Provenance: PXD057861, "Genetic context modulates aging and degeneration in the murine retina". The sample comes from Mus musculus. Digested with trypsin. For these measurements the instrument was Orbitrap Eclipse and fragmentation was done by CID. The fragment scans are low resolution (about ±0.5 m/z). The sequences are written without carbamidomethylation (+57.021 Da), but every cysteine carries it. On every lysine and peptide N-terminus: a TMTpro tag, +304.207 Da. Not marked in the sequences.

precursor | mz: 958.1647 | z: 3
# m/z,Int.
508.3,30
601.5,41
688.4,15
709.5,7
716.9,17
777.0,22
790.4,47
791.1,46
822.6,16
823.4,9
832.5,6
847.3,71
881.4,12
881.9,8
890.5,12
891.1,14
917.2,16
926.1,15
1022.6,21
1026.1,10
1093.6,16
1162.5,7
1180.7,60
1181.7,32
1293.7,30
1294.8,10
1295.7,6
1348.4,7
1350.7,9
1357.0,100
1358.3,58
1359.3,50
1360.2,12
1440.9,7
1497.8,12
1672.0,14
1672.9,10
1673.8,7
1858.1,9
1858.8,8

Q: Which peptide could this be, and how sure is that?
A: KYDADSSGFISAAELCNFLR
Chance of being right: 0.99
Alternatives: -

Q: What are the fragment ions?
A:
b10^2+	847.3
y10	1180.7
b9^2+	790.4
b5^2+	601.5
y10 isotope	1181.7
b3^2+	508.3
y11	1293.7
y8	1022.6
b8^2+	716.9
b12-H2O^2+	917.2
y6	822.6
y9	1093.6
b7^2+	688.4
b12^2+	926.1
y15	1672.0
b11^2+	890.5
y13	1497.8
y11 isotope	1294.8
y15 isotope	1672.9
b14^2+	1026.1
y6 isotope	823.4
y17	1858.1
y12	1440.9
y5	709.5

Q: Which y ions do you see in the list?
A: y5, y6, y8, y9, y10, y11, y12, y13, y15 and y17.